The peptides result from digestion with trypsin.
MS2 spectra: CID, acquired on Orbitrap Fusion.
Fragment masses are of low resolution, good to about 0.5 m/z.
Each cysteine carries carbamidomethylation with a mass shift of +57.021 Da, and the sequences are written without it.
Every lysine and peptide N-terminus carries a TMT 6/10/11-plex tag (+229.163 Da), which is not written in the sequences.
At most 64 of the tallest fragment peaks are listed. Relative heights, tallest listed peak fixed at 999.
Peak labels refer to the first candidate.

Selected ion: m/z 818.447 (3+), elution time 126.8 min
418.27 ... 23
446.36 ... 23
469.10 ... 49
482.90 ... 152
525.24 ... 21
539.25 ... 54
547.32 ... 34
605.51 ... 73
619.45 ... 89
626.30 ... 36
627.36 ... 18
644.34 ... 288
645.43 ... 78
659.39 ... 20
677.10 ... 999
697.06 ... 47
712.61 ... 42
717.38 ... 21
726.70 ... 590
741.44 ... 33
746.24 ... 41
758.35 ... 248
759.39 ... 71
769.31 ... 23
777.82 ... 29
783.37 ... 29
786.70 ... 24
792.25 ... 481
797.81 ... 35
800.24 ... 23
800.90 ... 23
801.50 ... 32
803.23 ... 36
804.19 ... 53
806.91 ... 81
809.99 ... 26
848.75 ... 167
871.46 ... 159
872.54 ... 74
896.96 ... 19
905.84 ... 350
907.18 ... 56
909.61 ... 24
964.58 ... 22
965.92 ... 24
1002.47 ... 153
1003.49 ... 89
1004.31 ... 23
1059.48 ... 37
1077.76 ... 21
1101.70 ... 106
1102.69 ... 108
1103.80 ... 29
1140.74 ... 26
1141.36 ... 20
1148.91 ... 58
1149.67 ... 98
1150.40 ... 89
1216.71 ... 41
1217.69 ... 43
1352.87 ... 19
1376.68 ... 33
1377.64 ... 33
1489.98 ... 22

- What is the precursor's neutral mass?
  It is 2452.319 Da, since (m/z − 1.00728) × 3 gives that value.

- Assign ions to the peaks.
  y4: 446.36
y5 +T: 547.32
y6 +P: 644.34
y7 +N: 758.35
y8 +L: 871.46
y9 +M: 1002.47
y10 +V: 1101.70
y11 +D: 1216.71
y12 +C: 1376.68
y14^2 +EL: 809.99
b3^2 +KFT: 418.27
b4 +E: 964.58
b4^2: 482.90
b5 +L: 1077.76
b6^2 +C: 619.45
b7^2 +D: 677.10
b8^2 +V: 726.70
b9^2 +M: 792.25
b10^2 +L: 848.75
b11^2 +N: 905.84
y6-H2O: 626.30
y7-NH3: 741.44
y14-H2O^2: 800.90
b15-H2O^2: 1102.69
y6 iso1: 645.43
y7 iso1: 759.39
y8 iso1: 872.54
y9 iso1: 1003.49
y12 iso1: 1377.64

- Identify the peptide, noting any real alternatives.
  KFTELCDVMLNPTTLGR
Reliability: 0.99

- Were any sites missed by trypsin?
  After K1; 1 in total.

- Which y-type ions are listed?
  y4, y5, y6, y7, y8, y9, y10, y11, y12 and y14.

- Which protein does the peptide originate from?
  Ornithine cyclodeaminase (PAPYR_8564, A0ABQ8UAD1), residues 266 to 282.

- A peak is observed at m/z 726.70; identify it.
  The peak at m/z 726.70 is the ion b8^2, which here means the first 8 residues (KFTELCDV), charge 2+.